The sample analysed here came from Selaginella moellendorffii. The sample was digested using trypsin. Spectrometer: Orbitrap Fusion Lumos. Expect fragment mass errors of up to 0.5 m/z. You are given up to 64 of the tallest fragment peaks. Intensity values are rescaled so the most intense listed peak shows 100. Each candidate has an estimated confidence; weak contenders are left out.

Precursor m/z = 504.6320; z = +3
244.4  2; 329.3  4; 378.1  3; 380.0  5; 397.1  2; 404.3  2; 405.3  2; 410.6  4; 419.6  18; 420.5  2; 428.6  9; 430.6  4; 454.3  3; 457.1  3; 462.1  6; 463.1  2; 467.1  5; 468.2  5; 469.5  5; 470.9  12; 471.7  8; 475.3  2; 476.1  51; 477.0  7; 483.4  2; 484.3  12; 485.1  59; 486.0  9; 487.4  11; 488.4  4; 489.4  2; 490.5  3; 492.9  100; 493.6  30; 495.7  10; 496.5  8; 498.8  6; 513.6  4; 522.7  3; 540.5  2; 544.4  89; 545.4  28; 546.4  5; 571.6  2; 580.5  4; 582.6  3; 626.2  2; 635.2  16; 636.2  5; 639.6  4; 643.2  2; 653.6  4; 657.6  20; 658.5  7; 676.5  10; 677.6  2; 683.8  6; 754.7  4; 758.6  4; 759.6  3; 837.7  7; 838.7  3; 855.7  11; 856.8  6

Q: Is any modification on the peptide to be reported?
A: Nope.

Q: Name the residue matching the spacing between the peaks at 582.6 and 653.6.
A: Gap: 71.0 | Match: alanine (A) | Residue mass: 71.0

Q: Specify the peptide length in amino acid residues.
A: Peptide length = 15 residues.

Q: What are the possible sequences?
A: KAIGVLATTLGDQPK (secure, 99%)

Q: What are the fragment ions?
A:
- y5+, 544.4
- b10++, 485.1
- b10-H2O++, 476.1
- y5+ 13C, 545.4
- y6+, 657.6
- b9-H2O++, 419.6
- b13++, 635.2
- b9+, 855.7
- y4+, 487.4
- b9++, 428.6
- y6+ 13C, 658.5
- b9+ 13C, 856.8
- y7++, 380.0
- b7+, 653.6
- y7+, 758.6
- y4+ 13C, 488.4
- y8++, 430.6
- b8+, 754.7
- b6+, 582.6
- y7+ 13C, 759.6

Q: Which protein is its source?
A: long-chain-alcohol oxidase (SELMODRAFT_116855, D8SH84), residues 355 to 369; it is shared, with other genes numbering 2.

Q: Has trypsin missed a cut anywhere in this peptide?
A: 1 missed, following K1.

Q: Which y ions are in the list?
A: y4, y5, y6, y7 and y8.

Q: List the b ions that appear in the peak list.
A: b6, b7, b8, b9, b10 and b13.